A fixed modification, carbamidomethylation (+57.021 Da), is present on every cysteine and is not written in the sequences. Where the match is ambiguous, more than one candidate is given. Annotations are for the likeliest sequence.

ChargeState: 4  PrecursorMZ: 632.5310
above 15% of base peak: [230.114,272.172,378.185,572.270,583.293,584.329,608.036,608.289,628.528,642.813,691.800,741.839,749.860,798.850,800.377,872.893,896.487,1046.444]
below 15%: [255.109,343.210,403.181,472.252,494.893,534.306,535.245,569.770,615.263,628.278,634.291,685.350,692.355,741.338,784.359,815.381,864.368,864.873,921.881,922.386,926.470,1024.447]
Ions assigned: 272.17 [y2]; 343.21 [y3]; 472.25 [y4]; 569.77 [y9++]; 634.29 [y10++]; 691.80 [y11++]; 741.34 [y12++]; 798.85 [y13++]; 864.37 [y14++]; 921.88 [y15++]; 572.27 [b5]; 685.35 [b6]; 800.38 [b7]; 1046.44 [b9]; 583.29 [y5-H2O]; 784.36 [y7-H3PO4]; 642.81 [y11-H3PO4++]; 692.36 [y12-H3PO4++]; 749.86 [y13-H3PO4++]; 815.38 [y14-H3PO4++]; 872.89 [y15-H3PO4++]; 608.04 [precursor-H3PO4++++]; 628.28 [precursor-NH3++++]; 608.29 [precursor-H3PO4++++ M+1]; 628.53 [precursor-NH3++++ M+1]; 741.84 [y12++ M+1]; 864.87 [y14++ M+1]; 922.39 [y15++ M+1]
Sequence: KEEQGIDMDVDEKKS(ph)NEEAPR
Reliability: 0.99
Modifications: phosphorylation on S15
Calculated monoisotopic mass: 2526.0945 Da
Precursor mass error: +0.1 ppm
Measured neutral mass: 2526.095 Da

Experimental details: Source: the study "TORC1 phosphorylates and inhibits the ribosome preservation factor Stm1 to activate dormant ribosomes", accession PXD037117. The study covers Saccharomyces cerevisiae and Homo sapiens. Recorded for this sample: extract: phosphopeptides (Fe(III)-IMAC enrichment). Instrument | Orbitrap Fusion Lumos.